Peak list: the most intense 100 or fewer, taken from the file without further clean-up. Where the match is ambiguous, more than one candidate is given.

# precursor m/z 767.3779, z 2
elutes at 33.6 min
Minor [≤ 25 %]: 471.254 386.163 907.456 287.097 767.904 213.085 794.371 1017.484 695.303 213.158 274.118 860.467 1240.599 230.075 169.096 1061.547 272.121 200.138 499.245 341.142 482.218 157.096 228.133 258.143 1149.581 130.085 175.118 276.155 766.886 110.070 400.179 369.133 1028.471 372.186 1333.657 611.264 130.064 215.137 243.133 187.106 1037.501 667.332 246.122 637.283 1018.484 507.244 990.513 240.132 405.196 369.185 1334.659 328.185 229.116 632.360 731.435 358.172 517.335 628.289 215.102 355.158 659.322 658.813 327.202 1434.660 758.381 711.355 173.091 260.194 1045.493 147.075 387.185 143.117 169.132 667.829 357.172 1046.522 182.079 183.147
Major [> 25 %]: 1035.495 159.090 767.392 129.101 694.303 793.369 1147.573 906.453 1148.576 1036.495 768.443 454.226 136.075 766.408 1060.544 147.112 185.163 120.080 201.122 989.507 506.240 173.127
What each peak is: 147.112 = y1 | 276.155 = y2 | 405.196 = y3 | 506.240 = y4 | 637.283 = y5 | 694.303 = y6 | 793.369 = y7 | 906.453 = y8 | 1035.495 = y9 | 1434.660 = y13 | 157.096 = b2 | 272.121 = b3 | 386.163 = b4 | 499.245 = b5 | 628.289 = b6 | 130.085 = y1-17 | 258.143 = y2-18 | 387.185 = y3-18 | 1017.484 = y9-18 | 369.133 = b4-17 | 482.218 = b5-17 | 611.264 = b6-17 | 129.101 = a2 | 358.172 = a4 | 471.254 = a5 | 287.097 = GDN internal | 357.172 = NIE internal | 400.179 = GDNI internal | 507.244 = y4 M+1 | 695.303 = y6 M+1 | 794.371 = y7 M+1 | 907.456 = y8 M+1 | 1018.484 = y9-18 M+1 | 1036.495 = y9 M+1 | 1037.501 = y9 M+2
Leading candidate: VGDNIEIVGMTEEK (confident)
Modifications: none
Chemical formula: C64H108N16O25S
Calculated monoisotopic mass: 1532.7392 Da
Precursor mass error: +1.3 ppm
Matched intensity: 41%
Cleavages seen: 13 of 13
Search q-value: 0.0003

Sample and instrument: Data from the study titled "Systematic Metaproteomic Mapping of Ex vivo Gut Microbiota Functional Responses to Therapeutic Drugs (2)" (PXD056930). Recorded for this sample: organism: human gut metagenome; material: feces (ex vivo cultured gut microbiota). Digestion protease: trypsin. Mass spectrometer Orbitrap Exploris 480, fragmentation HCD.